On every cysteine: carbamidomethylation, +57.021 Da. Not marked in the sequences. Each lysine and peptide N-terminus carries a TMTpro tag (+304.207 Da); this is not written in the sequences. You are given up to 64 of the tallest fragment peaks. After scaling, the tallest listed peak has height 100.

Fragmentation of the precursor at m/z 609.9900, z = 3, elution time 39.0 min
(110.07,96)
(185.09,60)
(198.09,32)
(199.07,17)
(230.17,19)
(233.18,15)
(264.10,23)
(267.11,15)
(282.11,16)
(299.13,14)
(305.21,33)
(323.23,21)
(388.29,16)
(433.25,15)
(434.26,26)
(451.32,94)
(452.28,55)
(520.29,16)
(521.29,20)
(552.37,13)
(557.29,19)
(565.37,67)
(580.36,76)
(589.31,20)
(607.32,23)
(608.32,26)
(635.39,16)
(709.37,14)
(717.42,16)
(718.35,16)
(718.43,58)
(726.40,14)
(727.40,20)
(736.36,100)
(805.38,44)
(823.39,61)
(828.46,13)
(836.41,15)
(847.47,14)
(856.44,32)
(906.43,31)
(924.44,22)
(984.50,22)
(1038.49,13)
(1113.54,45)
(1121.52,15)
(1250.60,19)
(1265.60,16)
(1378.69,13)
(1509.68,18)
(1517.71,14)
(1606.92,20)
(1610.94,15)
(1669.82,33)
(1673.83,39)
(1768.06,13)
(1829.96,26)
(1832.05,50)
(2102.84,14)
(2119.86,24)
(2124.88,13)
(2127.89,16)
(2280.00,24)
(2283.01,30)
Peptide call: FICEQEHEK (very high)
PTMs: only the fixed ones | Chemical formula: C68[13C]14H128N16[15N]4O24S | Calculated mass: 1826.9482 Da | Protein match: Heat shock protein 105 kDa (Hsph1, Q66HA8) | Organism: Rattus norvegicus | Order not fixed by the main ion series: C3-E6
Peak identities: 110.07 = imm. H; 305.21 = tag ion; 451.32 = y1; 452.28 = b1; 565.37 = b2; 580.36 = y2; 717.42 = y3; 828.46 = y4-H2O

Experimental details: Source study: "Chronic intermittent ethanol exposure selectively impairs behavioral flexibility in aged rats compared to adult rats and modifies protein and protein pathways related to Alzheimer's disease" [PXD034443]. The sample material stems from Rattus norvegicus. Digestion of the proteins employed trypsin. Analysis was carried out on Q Exactive HF.